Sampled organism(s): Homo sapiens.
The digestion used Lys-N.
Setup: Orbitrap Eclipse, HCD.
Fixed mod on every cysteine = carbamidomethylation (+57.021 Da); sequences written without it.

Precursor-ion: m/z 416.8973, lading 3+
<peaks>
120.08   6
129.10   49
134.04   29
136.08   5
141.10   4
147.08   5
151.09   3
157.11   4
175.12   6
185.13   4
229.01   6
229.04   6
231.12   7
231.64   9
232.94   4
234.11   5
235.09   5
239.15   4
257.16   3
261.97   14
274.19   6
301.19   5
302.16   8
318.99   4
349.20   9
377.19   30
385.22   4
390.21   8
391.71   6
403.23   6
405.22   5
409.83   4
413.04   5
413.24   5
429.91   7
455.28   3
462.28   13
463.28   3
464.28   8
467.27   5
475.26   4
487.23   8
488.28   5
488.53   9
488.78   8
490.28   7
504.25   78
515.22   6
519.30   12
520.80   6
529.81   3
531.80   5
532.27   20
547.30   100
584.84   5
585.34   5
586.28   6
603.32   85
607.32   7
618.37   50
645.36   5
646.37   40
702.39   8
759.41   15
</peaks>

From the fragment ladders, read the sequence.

In neutral form, the 3+ precursor at m/z 416.8973 has a mass of 1247.670 Da.

y series, reading in from the C-terminus, initial value water plus a proton (19.018):
y1 147.08: +128.06 = Q
y2 234.11: +87.03 = S
y3 390.21: +156.10 = R
y4 504.25: +114.04 = N
y5 603.32: +99.07 = V
y6 702.39: +99.07 = V
y7 759.41: +57.02 = G
Subtracting the last y ion from MH+: 489.27 = residues not identified by this step

b ladder, starting at 1.007 for a proton, read from the N-terminus:
b? 377.19: +376.18 = residues not identified by this step
b? 490.28: +113.09 = L/I
b? 547.30: +57.02 = G
b? 646.37: +99.07 = V

So far the sequence reads (376.18 Da)LGVVNRSQ, with masses in place of the unread parts. I and L are not distinguished.

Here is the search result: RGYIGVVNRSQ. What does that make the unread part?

The gap of 376.18 is RGY, calculated 376.186.
Calculated mass 1247.673 Da; observed 1247.670 Da.

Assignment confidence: very strong, 99%
Fragment matches: 136.08 = immonium Y, 147.08 = y1, 234.11 = y2, 302.16 = y5++, 349.20 = a3, 377.19 = b3, 390.21 = y3, 462.28 = a4, 487.23 = y4-NH3, 490.28 = b4, 504.25 = y4, 519.30 = a5, 547.30 = b5, 603.32 = y5, 618.37 = a6, 646.37 = b6, 702.39 = y6, 759.41 = y7